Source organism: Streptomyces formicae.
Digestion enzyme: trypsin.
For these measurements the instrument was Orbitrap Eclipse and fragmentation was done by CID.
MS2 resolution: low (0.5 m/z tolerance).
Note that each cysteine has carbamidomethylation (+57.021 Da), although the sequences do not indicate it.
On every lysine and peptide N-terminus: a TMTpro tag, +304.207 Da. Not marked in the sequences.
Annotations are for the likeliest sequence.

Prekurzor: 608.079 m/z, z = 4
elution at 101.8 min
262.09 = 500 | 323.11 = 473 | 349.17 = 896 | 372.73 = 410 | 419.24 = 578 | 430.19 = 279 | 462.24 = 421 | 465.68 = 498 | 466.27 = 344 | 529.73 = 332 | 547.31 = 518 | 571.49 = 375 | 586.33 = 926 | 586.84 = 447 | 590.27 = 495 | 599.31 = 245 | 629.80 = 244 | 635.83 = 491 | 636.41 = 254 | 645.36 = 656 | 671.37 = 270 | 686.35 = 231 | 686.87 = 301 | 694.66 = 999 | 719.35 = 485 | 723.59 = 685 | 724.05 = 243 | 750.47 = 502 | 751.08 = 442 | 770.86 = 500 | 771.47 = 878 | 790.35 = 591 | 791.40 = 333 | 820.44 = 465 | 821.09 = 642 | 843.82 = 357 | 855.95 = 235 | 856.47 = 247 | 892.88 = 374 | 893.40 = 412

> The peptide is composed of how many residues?
20 residues.

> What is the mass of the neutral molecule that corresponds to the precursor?
By the relation M = (m/z − 1.00728) × 4, M is 2428.287 Da.

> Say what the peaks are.
262.09 [y2+ +SR]; 349.17 [y3+ +S]; 462.24 [y4+ +L]; 590.27 [y5+ +Q]; 719.35 [y6+ +E]; 790.35 [y7+ +A]; 629.80 [y12++]; 686.87 [y13++ +L]; 750.47 [y14++ +Q]; 843.82 [y16++ +DA]; 893.40 [y17++ +V]; 419.24 [b1+ +N]; 645.36 [b3+ +PE]; 430.19 [b5++ +VD]; 671.37 [b10++]; 770.86 [b12++ +QA]; 820.44 [b13++ +V]; 856.47 [b14++ +A]; 791.40 [y7+ M+1]

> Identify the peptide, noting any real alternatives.
NPEVDAQLVAQAVAEQLSSR
Est. probability: 99%